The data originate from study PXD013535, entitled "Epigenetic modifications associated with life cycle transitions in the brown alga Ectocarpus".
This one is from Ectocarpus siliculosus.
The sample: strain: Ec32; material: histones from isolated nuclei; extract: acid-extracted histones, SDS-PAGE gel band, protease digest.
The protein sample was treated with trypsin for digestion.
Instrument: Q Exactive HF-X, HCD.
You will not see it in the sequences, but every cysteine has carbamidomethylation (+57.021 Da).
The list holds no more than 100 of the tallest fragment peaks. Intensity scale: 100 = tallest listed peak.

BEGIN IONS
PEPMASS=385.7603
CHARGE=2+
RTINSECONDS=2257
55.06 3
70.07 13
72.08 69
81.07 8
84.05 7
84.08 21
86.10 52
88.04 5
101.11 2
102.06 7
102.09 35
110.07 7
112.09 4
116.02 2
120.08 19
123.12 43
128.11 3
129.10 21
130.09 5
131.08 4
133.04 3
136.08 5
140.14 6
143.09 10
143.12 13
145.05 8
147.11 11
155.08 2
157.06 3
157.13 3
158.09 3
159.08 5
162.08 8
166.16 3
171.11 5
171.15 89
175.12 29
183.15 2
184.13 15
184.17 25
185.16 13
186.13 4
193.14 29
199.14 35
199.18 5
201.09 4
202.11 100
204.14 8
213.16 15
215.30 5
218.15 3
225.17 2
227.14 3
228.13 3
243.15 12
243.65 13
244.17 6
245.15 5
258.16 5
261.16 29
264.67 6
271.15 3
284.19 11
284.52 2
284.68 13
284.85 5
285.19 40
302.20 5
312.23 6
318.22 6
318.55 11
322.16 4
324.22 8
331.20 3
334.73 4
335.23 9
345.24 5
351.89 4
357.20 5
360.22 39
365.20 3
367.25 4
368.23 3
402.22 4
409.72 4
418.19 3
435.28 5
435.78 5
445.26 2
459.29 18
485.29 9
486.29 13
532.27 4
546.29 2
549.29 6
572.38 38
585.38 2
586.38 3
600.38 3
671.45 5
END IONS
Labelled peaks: y_1 +K 147.11 | y_2 +G 204.14 | y_3 +G 261.16 | y_4 +V 360.22 | y_5 +V 459.29 | y_6 +I 572.38 | y_7 +V 671.45 | b_2 +VV 199.14 | b_3 +I 312.23 | y_1-H2O 129.10 | y_1-NH3 130.09 | y_2-H2O 186.13 | y_3-H2O 243.15 | a_2 171.15 | imm. V 72.08 | imm. K-NH3 84.08 | imm. L/I 86.10 | imm. K 101.11
Proposed peptides:
  VVIVVGGK	high, 99%
Modified residues: none; Monoisotopic mass: 769.5062 Da; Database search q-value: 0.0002; Protein match: Uncharacterized protein (Esi_0179_0035, D7FND7); Residues: 163-170; Precursor neutral mass: 769.506 Da